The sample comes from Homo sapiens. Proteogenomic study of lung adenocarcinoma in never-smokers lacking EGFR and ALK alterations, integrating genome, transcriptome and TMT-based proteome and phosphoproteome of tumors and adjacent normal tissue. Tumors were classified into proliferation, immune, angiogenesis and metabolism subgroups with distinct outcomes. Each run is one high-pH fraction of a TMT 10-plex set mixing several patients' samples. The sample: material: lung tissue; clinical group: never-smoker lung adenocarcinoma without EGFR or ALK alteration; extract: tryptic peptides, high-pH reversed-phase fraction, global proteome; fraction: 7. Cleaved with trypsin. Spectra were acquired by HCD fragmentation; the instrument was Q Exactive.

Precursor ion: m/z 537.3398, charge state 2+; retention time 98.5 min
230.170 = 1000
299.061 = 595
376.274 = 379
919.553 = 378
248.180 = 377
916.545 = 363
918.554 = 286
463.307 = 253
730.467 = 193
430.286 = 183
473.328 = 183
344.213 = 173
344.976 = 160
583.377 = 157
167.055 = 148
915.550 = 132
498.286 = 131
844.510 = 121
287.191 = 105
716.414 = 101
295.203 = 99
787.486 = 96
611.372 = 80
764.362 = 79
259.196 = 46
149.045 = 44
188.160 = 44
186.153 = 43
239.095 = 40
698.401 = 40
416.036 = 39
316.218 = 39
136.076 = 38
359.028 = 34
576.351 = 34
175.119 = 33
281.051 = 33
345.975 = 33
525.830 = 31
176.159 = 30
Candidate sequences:
#1 (tmt)-GGPGLSK(tmt): near certain, 98%
Elemental formula: C42[13C]8H86N10[15N]2O13
Bond coverage: 5 of 6
Precursor neutral mass: 1072.665 Da
Residues the ladder does not order: P3-G4
Marked peaks:
230.170 tag ion
259.196 a1
287.191 b1
316.218 a2
344.213 b2
376.274 y1
463.307 y2
498.286 b4
583.377 a5
611.372 b5
698.401 b6
730.467 y5
787.486 y6